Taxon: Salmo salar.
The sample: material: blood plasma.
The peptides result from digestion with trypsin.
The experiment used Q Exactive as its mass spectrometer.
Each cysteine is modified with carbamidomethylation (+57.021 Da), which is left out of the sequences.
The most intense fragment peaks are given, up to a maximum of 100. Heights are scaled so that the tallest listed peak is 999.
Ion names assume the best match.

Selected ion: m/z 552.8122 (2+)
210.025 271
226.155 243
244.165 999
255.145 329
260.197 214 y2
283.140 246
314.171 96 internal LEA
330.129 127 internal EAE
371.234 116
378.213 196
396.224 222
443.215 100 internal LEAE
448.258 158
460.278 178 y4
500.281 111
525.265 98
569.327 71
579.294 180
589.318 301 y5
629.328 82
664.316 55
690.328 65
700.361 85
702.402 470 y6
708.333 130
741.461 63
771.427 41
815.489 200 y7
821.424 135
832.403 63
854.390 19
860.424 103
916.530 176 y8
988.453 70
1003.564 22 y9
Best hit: TSTLLEAELK (99%)
Mods: none
Formula: C48H85N11O18
Calculated monoisotopic mass: 1103.6074 Da
Precursor mass error: +2.2 ppm
Intensity explained: 31%
Bonds covered: 7 of 9
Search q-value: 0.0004
Residues the ladder does not order: A7-E8, L9-K10